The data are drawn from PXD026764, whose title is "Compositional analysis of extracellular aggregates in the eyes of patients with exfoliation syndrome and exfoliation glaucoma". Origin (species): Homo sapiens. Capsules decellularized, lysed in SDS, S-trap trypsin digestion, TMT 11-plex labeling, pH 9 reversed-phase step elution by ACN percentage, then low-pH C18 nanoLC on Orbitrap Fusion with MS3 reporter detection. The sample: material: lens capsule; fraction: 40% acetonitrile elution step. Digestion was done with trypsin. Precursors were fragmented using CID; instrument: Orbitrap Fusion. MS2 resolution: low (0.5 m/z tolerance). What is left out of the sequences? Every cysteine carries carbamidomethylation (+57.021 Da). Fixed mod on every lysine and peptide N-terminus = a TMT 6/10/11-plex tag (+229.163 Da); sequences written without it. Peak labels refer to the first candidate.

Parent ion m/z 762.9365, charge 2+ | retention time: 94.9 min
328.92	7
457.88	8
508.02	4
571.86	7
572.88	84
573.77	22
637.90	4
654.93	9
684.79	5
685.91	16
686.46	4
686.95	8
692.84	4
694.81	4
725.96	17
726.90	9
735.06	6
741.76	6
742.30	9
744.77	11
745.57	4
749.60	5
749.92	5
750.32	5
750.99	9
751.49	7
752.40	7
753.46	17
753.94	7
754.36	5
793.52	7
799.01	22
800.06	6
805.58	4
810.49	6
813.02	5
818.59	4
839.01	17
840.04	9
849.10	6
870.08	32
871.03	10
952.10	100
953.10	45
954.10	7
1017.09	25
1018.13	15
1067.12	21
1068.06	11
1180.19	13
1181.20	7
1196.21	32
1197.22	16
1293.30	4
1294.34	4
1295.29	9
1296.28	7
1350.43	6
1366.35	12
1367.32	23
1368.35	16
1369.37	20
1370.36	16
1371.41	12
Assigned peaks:
* 654.93 = y5
* 725.96 = y6
* 839.01 = y7
* 952.10 = y8
* 1067.12 = y9
* 1196.21 = y10
* 328.92 = b1
* 457.88 = b2
* 572.88 = b3
* 685.91 = b4
* 799.01 = b5
* 870.08 = b6
* 1017.09 = b7
* 1180.19 = b8
* 1293.30 = b9
* 1350.43 = b10
* 637.90 = y5-NH3
* 753.46 = prec-H2O++
* 573.77 = b3 isotope
* 726.90 = y6 isotope
* 800.06 = b5 isotope
* 840.04 = y7 isotope
* 871.03 = b6 isotope
* 953.10 = y8 isotope
* 1018.13 = b7 isotope
* 1068.06 = y9 isotope
* 1181.20 = b8 isotope
* 1197.22 = y10 isotope
Leading candidate: VQ[+0.9840]DILAFYLGR
Chance of being right: 99%
Theoretical neutral mass: 1523.8551 Da | Explained intensity: 68% | Bonds covered: 10 of 10 | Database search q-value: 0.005 | Measured neutral mass: 1523.858 Da